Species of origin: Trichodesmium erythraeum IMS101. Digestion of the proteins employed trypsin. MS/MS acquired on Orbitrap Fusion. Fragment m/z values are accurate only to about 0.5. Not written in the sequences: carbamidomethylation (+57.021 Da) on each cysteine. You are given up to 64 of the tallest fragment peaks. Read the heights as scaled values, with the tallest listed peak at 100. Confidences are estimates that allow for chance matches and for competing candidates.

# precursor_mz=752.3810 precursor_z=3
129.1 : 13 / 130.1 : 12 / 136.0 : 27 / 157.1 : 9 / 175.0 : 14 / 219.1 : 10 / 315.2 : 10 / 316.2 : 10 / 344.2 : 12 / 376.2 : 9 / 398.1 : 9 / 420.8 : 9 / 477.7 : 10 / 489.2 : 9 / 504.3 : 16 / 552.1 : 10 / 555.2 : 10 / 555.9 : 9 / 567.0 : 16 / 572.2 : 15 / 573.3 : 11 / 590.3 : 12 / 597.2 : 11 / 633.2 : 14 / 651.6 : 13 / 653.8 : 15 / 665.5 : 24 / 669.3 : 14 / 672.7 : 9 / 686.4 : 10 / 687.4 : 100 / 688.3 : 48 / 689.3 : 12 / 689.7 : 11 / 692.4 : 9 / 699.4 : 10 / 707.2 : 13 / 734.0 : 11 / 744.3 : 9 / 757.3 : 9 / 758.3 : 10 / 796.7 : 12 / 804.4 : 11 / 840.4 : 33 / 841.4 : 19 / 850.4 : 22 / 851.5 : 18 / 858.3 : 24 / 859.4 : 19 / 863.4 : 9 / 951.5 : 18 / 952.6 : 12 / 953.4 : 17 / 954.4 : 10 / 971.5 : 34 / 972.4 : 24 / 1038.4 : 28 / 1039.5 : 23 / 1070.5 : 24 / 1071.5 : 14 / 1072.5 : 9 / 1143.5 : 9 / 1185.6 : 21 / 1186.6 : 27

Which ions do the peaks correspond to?
129.1	b2(2+)
136.0	Y immonium
157.1	y1-H2O
175.0	y1
376.2	y3
489.2	y4
555.2	b5-NH3
572.2	b5
590.3	y5
669.3	y6-H2O or b6-NH3
686.4	b6
687.4	y6
688.3	y6 M+1
699.4	y12(2+)
757.3	b7
840.4	b8-H2O
841.4	b8-H2O M+1
850.4	y7
858.3	b8
951.5	y8
952.6	y8 M+1
953.4	b9-H2O
971.5	b9
972.4	b9 M+1
1038.4	y9
1039.5	y9 M+1
1070.5	b10
1071.5	b10 M+1
1185.6	y10

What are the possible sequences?
- KQDAENATIVFSTYPTISNR: secure, 99%

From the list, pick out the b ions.
b2, b5, b6, b7, b8, b9 and b10.

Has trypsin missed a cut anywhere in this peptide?
Count: 1. Location: after K1.

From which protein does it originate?
Type III restriction enzyme, res subunit (Tery_2422, Q112D5), residues 436 to 455.

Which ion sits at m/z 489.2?
m/z 489.2 is assigned as y4, that is, the last 4 residues (ISNR), charge 1+.